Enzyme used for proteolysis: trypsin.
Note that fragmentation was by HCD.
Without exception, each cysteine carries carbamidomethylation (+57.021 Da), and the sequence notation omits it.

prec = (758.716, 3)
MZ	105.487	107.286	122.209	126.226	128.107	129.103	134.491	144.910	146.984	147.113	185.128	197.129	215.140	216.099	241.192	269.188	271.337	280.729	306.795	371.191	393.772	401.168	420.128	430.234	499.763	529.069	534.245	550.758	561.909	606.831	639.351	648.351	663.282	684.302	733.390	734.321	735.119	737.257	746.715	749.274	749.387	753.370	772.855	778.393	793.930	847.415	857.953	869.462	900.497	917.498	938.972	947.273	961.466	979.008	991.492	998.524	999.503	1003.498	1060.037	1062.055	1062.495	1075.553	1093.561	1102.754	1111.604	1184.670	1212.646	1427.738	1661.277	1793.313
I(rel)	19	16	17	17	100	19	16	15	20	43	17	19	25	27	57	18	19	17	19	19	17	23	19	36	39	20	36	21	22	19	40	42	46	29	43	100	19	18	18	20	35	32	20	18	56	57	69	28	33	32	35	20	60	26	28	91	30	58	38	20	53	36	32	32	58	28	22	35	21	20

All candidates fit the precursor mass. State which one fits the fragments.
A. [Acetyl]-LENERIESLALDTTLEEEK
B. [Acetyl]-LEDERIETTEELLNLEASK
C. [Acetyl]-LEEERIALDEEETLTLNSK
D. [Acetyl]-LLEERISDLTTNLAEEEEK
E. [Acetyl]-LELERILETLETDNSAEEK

D - [Acetyl]-LLEERISDLTTNLAEEEEK.

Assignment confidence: 0.99
Labelled peaks: 128.107 [a1], 129.103 [y1-H2O], 147.113 [y1], 185.128 [int. LA], 197.129 [int. LT-H2O], 215.140 [int. LT], 216.099 [int. TN], 241.192 [a2], 269.188 [b2], 430.234 [int. LTTN], 499.763 [b8²⁺], 534.245 [y4], 606.831 [b10²⁺], 648.351 [b11-H2O²⁺], 663.282 [y5], 734.321 [y6], 847.415 [y7], 938.972 [y16²⁺], 961.466 [y8], 991.492 [b17-NH3²⁺], 998.524 [b8], 1003.498 [y17²⁺], 1060.037 [y18²⁺], 1062.495 [y9], 1111.604 [b9], 1212.646 [b10], 1427.738 [b12]